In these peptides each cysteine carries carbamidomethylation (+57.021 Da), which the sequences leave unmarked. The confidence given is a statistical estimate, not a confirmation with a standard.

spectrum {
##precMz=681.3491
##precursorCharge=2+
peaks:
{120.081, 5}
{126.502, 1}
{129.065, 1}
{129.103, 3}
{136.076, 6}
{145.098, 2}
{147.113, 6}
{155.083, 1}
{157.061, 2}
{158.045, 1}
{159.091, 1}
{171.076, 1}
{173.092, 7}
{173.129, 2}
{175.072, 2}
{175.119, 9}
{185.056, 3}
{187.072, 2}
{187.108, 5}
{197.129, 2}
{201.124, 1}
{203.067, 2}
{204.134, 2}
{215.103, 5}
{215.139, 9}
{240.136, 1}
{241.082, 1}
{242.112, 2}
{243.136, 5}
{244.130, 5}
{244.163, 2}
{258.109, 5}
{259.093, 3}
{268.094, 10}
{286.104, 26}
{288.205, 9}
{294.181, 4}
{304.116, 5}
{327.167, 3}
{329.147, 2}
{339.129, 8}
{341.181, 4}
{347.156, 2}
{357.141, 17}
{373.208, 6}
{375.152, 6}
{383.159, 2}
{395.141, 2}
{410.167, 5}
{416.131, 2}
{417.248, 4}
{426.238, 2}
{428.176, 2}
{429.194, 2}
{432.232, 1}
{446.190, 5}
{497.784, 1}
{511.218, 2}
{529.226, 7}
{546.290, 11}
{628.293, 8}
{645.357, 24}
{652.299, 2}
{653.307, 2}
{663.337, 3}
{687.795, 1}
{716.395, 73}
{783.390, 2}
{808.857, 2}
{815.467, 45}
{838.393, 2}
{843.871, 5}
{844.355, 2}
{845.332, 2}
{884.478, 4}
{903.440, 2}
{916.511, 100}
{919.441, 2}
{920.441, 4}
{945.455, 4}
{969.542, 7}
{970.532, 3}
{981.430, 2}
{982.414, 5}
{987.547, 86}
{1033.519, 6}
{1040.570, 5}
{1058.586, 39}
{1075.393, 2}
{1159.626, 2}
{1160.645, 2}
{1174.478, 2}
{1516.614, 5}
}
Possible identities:
#1 N(deam)STAATVAVEELR (secure, 99%)
Modifications: deamidation on N1 | Molecular formula: C56H96N16O23 | Theoretical neutral mass: 1360.6834 Da | Precursor error: +0.2 ppm | Explained intensity: 76% | Cleavages seen: 11 of 12 | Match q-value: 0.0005 | Precursor neutral mass: 1360.684 Da | Order taken from the database: N1-S2
Explained peaks: 145.098 = internal TA-CO | 155.083 = internal TA-H2O | 173.092 = internal TA | 173.129 = internal TV-CO | 175.072 = a2 | 175.119 = y1 | 185.056 = b2-H2O | 201.124 = internal TV | 203.067 = b2 | 215.139 = internal EL-CO | 241.082 = internal EE-H2O | 243.136 = internal EL | 244.130 = internal TAA | 259.093 = internal EE | 286.104 = b3-H2O | 288.205 = y2 | 304.116 = b3 | 347.156 = a4 | 357.141 = b4-H2O | 375.152 = b4 | 417.248 = y3 | 428.176 = b5-H2O | 446.190 = b5 | 529.226 = b6-H2O | 546.290 = y4 | 628.293 = b7-H2O | 645.357 = y5 | 716.395 = y6 | 815.467 = y7 | 916.511 = y8 | 945.455 = b10 | 969.542 = y9-H2O | 987.547 = y9 | 1040.570 = y10-H2O | 1058.586 = y10 | 1159.626 = y11

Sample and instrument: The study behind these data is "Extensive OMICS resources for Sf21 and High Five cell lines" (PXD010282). The study covers Spodoptera frugiperda and Trichoplusia ni. Conditions of this sample: strain: High Five; material: cells; extract: tryptic peptides, high pH reversed-phase prefractionated; method: MaxQuant Andromeda peak list, HCD FTMS. Digested with trypsin. The software merged each recognised isotope cluster into one peak at charge 1.